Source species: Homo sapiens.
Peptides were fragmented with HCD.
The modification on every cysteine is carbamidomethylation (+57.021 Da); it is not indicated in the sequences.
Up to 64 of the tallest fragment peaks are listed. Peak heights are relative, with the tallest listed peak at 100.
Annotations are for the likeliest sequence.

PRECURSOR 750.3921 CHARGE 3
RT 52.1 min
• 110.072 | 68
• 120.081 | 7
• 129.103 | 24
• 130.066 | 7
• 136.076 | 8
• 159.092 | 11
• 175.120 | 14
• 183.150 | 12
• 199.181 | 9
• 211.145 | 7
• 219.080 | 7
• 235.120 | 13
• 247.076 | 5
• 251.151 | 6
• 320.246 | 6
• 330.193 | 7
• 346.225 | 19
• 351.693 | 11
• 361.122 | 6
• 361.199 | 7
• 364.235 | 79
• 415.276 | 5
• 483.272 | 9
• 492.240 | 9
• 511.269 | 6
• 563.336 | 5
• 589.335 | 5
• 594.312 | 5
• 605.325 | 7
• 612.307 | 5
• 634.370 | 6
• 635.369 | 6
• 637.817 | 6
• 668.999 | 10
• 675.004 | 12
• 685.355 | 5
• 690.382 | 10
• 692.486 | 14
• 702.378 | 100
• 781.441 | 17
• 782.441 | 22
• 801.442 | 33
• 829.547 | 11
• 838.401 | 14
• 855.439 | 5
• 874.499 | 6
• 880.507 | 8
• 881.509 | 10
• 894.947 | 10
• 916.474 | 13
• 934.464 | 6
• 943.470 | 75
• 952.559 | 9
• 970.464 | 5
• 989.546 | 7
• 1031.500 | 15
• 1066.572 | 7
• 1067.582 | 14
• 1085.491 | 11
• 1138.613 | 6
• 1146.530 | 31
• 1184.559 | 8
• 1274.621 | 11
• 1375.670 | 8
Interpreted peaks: 110.072 is H immonium, 159.092 is W immonium, 175.120 is y1, 183.150 is int(PL-CO), 199.181 is a2, 211.145 is int(PL), 235.120 is int(HP), 251.151 is int(LH), 346.225 is b3-H2O, 351.693 is y5^2+, 361.199 is y2, 364.235 is b3, 492.240 is y3, 511.269 is int(PLGGW), 605.325 is y4, 637.817 is y10^2+, 675.004 is y17^3+, 685.355 is y5-NH3, 702.378 is y5, 801.442 is y6, 838.401 is y14^2+, 874.499 is b8, 894.947 is y15^2+, 916.474 is y7, 934.464 is y16-H2O^2+, 943.470 is y16^2+, 1031.500 is y8, 1146.530 is y9, 1274.621 is y10, 1375.670 is y11
Best candidate: LLHPLGGWTKDDDVPLMWR
P(correct): 0.99
Formula: C104H157N27O27S | Calculated monoisotopic mass: 2248.1463 Da | Precursor error: +3.6 ppm | From protein: Bifunctional 3'-phosphoadenosine 5'-phosphosulfate synthase 1 (PAPSS1, O43252) | Precursor neutral mass: 2248.154 Da | Order not shown by the fragments: G6-W8